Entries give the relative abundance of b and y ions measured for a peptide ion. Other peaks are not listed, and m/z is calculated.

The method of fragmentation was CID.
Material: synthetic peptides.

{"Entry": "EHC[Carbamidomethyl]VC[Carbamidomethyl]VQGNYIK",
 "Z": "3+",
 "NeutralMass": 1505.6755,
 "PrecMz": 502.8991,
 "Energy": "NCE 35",
 "productMz": [147.113, 212.134, 214.073, 260.197, 263.608, 267.109, 269.155, 297.666, 343.623, 361.695, 393.157, 411.229, 423.260, 427.139, 457.186, 485.697, 491.245, 526.208, 537.303, 540.779, 542.719, 594.325, 620.794, 624.250, 680.792, 686.238, 689.324, 722.383, 785.307, 821.452, 913.365, 970.387, 981.482, 1247.493],
 "I": [3, 1, 1, 5, 2, 1, 1, 1, 21, 26, 56, 13, 4, 4, 65, 21, 34, 9, 5, 1, 2, 100, 2, 10, 22, 24, 2, 77, 12, 15, 1, 1, 1, 1],
 "assignment": ["y1", "y3++", "b3++", "y2", "b4++", "b2", "y4++", "y5++", "b5++", "y6++", "b6++", "y7++", "y3", "b3", "b7++", "b8++", "y8++", "b4", "y4", "y9++", "b9++", "y5", "y10++", "b10++", "b11++", "b5", "y11++", "y6", "b6", "y7", "b7", "b8", "y8", "b10"]}

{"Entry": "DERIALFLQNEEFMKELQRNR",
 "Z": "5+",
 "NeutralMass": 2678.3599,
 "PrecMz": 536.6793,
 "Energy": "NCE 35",
 "productMz": [191.779, 201.093, 229.473, 272.488, 343.706, 358.866, 401.178, 408.228, 423.229, 445.263, 472.275, 493.917, 531.932, 537.795, 573.322, 585.299, 622.314, 661.335, 665.328, 665.344, 675.851, 686.406, 698.383, 703.022, 729.865, 740.372, 745.709, 760.404, 797.394, 797.742, 803.399, 812.437, 815.448, 835.757, 845.452, 855.452, 861.423, 868.919, 917.965, 943.543, 958.536, 997.488, 1074.584, 1086.594, 1221.652, 1329.680],
 "I": [1, 1, 1, 1, 2, 1, 6, 5, 13, 2, 4, 6, 1, 1, 1, 34, 1, 100, 1, 1, 12, 1, 50, 1, 1, 6, 2, 1, 11, 11, 1, 1, 1, 1, 42, 1, 6, 1, 2, 1, 3, 1, 1, 1, 1, 1],
 "assignment": ["y4+++", "b3++", "y5+++", "y6+++", "y5++", "y8+++", "b3", "y6++", "b7++", "y3", "y7++", "y11+++", "y12+++", "y8++", "y4", "b5", "b15+++", "y15+++", "b16+++", "b11++", "y10++", "y5", "b6", "b17+++", "b12++", "y11++", "b18+++", "y18+++", "y12++", "b19+++", "b13++", "y19+++", "y6", "b20+++", "b7", "y20+++", "y13++", "b14++", "y14++", "y7", "b8", "b16++", "y8", "b9", "y9", "b11"]}

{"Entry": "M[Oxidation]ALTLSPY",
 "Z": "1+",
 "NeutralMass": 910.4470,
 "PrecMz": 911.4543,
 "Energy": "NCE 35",
 "productMz": [279.134, 332.164, 366.166, 433.212, 479.250, 546.296, 580.298, 633.328, 693.382, 730.380, 764.419],
 "I": [4, 4, 5, 12, 1, 24, 8, 100, 5, 3, 1],
 "assignment": ["y2", "b3", "y3", "b4", "y4", "b5", "y5", "b6", "y6", "b7", "y7"]}

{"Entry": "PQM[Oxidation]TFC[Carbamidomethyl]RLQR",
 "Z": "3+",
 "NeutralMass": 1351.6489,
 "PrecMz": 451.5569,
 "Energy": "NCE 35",
 "productMz": [175.119, 208.634, 226.119, 286.685, 303.178, 366.700, 373.154, 416.262, 440.235, 469.205, 474.202, 490.758, 525.747, 564.276, 572.363, 589.776, 621.270, 628.305, 732.393, 781.301, 937.402, 1050.486],
 "I": [5, 1, 21, 1, 2, 5, 4, 4, 56, 2, 2, 24, 1, 100, 1, 5, 4, 74, 1, 1, 1, 1],
 "assignment": ["y1", "y3++", "b2", "y4++", "y2", "y5++", "b3", "y3", "y6++", "b7++", "b4", "y7++", "b8++", "y8++", "y4", "b9++", "b5", "y9++", "y5", "b6", "b7", "b8"]}

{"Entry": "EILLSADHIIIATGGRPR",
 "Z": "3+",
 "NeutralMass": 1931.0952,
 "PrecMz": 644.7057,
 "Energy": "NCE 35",
 "productMz": [214.640, 243.134, 243.151, 271.662, 272.172, 322.185, 356.218, 357.704, 414.246, 428.273, 440.232, 469.302, 485.294, 527.330, 553.316, 556.334, 595.859, 609.858, 627.371, 645.377, 653.373, 688.891, 714.401, 724.411, 732.408, 742.398, 752.922, 788.950, 827.485, 830.973, 845.492, 879.457, 879.499, 902.034, 940.569, 1053.653, 1190.712, 1289.746, 1305.739, 1463.808],
 "I": [1, 5, 5, 1, 1, 1, 6, 1, 1, 1, 1, 3, 1, 4, 1, 2, 9, 4, 16, 1, 7, 27, 1, 2, 100, 2, 1, 48, 2, 1, 58, 2, 2, 1, 1, 1, 1, 1, 1, 1],
 "assignment": ["y3++", "b2", "y4++", "y5++", "y2", "y6++", "b3", "y7++", "y8++", "y3", "b8++", "b4", "y4", "y10++", "b10++", "b5", "y11++", "b11++", "b6", "b12++", "y12++", "y13++", "y7", "b14++", "y14++", "b7", "b15++", "y15++", "y8", "b16++", "y16++", "b8", "b17++", "y17++", "y9", "y10", "y11", "b12", "y12", "y14"]}

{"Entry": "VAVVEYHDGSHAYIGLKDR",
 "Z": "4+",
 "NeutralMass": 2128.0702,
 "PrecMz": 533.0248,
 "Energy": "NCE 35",
 "productMz": [171.113, 175.119, 177.780, 209.624, 234.482, 270.181, 290.146, 294.677, 312.515, 358.201, 369.250, 387.212, 406.219, 418.241, 422.535, 444.562, 457.224, 468.269, 485.735, 498.292, 529.251, 536.799, 544.602, 580.315, 588.346, 597.781, 608.825, 633.299, 652.327, 661.356, 666.339, 701.430, 714.831, 734.868, 771.373, 798.414, 816.400, 856.426, 864.494, 880.921, 913.441, 920.473, 930.455, 935.531, 970.463, 1057.495, 1194.554, 1216.643, 1428.654],
 "I": [25, 3, 1, 1, 1, 15, 2, 1, 4, 3, 5, 2, 34, 3, 1, 4, 1, 6, 1, 5, 1, 1, 44, 1, 100, 2, 9, 3, 9, 1, 10, 4, 4, 3, 2, 1, 9, 1, 2, 8, 4, 1, 3, 2, 1, 1, 1, 1, 1],
 "assignment": ["b2", "y1", "y4+++", "y3++", "y6+++", "b3", "y2", "y5++", "y8+++", "y9+++", "b4", "y10+++", "y11+++", "y3", "b12+++", "y12+++", "b8++", "y8++", "b9++", "b5", "b10++", "y9++", "y14+++", "y10++", "y5", "b11++", "y11++", "b12++", "b18+++", "b6", "y12++", "y6", "b13++", "y13++", "b14++", "b7", "y14++", "b16++", "y7", "y15++", "b8", "b17++", "y16++", "y8", "b9", "b10", "b11", "y11", "b13"]}

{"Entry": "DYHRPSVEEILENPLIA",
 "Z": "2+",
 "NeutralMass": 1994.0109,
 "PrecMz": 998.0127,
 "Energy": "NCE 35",
 "productMz": [279.098, 316.223, 413.276, 416.156, 492.730, 527.319, 557.252, 572.258, 613.794, 656.361, 669.310, 670.336, 734.857, 756.342, 769.445, 791.878, 840.405, 855.411, 858.968, 896.947, 940.499, 953.489, 984.453, 1011.572, 1113.496, 1140.615, 1226.580, 1239.683, 1326.715, 1339.664, 1423.768, 1468.707, 1579.869, 1582.750, 1679.802, 1792.886, 1879.991],
 "I": [1, 1, 4, 1, 1, 1, 2, 4, 2, 1, 1, 3, 3, 1, 4, 24, 13, 1, 3, 64, 5, 100, 2, 1, 3, 1, 6, 1, 1, 5, 2, 8, 2, 13, 1, 1, 1],
 "assignment": ["b2", "y3", "y4", "b3", "b8++", "y5", "b9++", "b4", "b10++", "y6", "b5", "b11++", "b12++", "b6", "y7", "b13++", "b14++", "b7", "y15++", "b15++", "y16++", "b16++", "b8", "y9", "b9", "y10", "b10", "y11", "y12", "b11", "y13", "b12", "y14", "b13", "b14", "b15", "y16"]}

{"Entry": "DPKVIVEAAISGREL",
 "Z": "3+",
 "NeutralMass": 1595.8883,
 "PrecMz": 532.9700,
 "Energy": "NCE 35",
 "productMz": [171.095, 209.126, 213.087, 220.629, 237.637, 261.145, 277.171, 281.153, 337.695, 341.182, 373.214, 391.226, 408.732, 417.246, 426.745, 440.250, 462.263, 473.254, 474.267, 518.805, 522.788, 553.334, 561.299, 562.322, 579.330, 590.832, 652.403, 668.883, 674.383, 733.404, 741.438, 745.420, 781.445, 816.457, 852.483, 923.520, 1036.604, 1157.652],
 "I": [1, 1, 1, 1, 1, 1, 1, 1, 7, 1, 1, 2, 2, 4, 8, 2, 26, 2, 52, 43, 1, 4, 45, 100, 1, 1, 4, 10, 13, 86, 1, 2, 2, 1, 4, 14, 1, 1],
 "assignment": ["b3++", "y3++", "b2", "b4++", "y4++", "y2", "b5++", "y5++", "y6++", "b3", "y7++", "b7++", "y8++", "y3", "b8++", "b4", "b9++", "y9++", "y4", "b10++", "y10++", "b5", "y5", "b11++", "y11++", "b12++", "b6", "b13++", "y6", "b14++", "y14++", "y7", "b7", "y8", "b8", "b9", "b10", "y11"]}

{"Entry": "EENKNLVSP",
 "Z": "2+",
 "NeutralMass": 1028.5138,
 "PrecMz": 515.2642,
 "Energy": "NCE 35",
 "productMz": [203.103, 251.119, 259.092, 302.171, 329.200, 364.682, 373.135, 386.222, 414.217, 415.255, 450.743, 457.733, 529.298, 615.273, 657.393, 728.357, 771.436, 827.426, 900.479, 914.458],
 "I": [86, 1, 4, 4, 1, 3, 2, 2, 5, 2, 6, 37, 2, 1, 4, 4, 5, 100, 2, 76],
 "assignment": ["y2", "b4++", "b2", "y3", "y6++", "b6++", "b3", "y7++", "b7++", "y4", "y8++", "b8++", "y5", "b5", "y6", "b6", "y7", "b7", "y8", "b8"]}